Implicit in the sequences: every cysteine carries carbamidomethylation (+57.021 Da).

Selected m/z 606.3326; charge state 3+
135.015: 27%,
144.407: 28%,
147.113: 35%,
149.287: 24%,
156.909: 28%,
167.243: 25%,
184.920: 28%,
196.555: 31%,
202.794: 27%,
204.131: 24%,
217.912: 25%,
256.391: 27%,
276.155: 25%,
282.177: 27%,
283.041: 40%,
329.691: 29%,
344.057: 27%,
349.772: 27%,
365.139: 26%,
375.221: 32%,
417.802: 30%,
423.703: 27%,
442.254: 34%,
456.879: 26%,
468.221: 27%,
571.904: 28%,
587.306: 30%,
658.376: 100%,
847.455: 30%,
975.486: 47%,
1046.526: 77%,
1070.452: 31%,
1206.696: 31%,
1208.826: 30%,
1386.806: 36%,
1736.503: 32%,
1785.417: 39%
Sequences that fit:
1) FSARPSSLEAIPSVVEK (prob. 90%)
Molecular formula: C81H133N21O26; Precursor error: +1.6 ppm; Bond coverage: 6 of 16; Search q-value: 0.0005; Protein: 2-hydroxyacyl-CoA lyase 1 (HACL1, A0A671UPI0); Protein's organism: Sparus aurata; Measured neutral mass: 1815.976 Da; Residues the ladder does not order: F1-E9, P12-V14
Assignments: 147.113 [y1]; 276.155 [y2]; 329.691 [y6^2]; 375.221 [y3]; 658.376 [y6]; 975.486 [b9]; 1046.526 [b10]

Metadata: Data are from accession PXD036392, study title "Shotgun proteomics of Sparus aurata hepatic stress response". Source species: Sparus aurata. Recorded for this sample: material: liver; trial: net handling; time: 45 days. Proteins were cut into peptides with trypsin. Instrument = Q Exactive.